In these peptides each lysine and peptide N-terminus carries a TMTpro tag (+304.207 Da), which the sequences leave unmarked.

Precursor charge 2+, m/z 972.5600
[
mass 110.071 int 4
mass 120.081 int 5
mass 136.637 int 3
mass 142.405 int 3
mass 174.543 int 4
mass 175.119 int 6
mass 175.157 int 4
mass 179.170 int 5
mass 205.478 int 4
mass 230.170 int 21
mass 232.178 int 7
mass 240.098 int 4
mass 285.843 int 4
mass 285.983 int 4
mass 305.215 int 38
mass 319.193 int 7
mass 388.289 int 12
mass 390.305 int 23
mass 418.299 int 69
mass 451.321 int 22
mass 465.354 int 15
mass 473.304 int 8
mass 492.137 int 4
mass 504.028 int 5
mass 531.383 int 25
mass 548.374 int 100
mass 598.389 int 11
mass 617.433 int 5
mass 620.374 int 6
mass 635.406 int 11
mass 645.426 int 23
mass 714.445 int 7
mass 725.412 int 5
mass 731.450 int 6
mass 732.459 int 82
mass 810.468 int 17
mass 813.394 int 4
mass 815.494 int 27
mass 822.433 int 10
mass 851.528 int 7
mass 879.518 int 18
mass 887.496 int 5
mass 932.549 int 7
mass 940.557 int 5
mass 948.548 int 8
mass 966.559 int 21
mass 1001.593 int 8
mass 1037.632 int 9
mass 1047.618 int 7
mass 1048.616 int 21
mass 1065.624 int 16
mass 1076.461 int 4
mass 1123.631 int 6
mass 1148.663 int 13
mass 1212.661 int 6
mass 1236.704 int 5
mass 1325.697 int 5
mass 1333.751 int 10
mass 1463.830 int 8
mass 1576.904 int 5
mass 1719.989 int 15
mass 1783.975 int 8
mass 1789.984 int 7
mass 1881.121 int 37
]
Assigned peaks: 451.321 y1, 548.374 y2, 635.406 y3, 418.299 b1, 531.383 b2, 645.426 b3, 732.459 b4, 966.559 b6, 1065.624 b7, 1212.661 b8, 815.494 y5-CH4SO, 1001.593 y7-CH4SO, 1148.663 y8-CH4SO, 714.445 b4-H2O, 948.548 b6-H2O, 1047.618 b7-H2O, 390.305 a1, 617.433 a3, 1037.632 a7, 940.557 precursor-CH4SO++, 120.081 imm F, 305.215 tag ion
Plausible peptides:
1. ILNSFSVM[Oxidation]PSPK (0.99)
Formula: C76[13C]14H148N16[15N]4O24S
Calculated monoisotopic mass: 1943.1047 Da
Intensity explained: 60%
From protein: Tubulin beta-1 chain (Tubb1, A2AQ07)
Protein positions: 163-174
Taxon: Mus musculus
Neutral mass: 1943.105 Da

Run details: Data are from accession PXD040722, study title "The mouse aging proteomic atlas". In terms of species, the sample is from Mus musculus. Sample details: strain: C57BL/6J; genotype: wild type; mixed in run: ages 6, 15, 24 and 30 months. The digesting enzyme was trypsin. Data acquired on Orbitrap Fusion Lumos.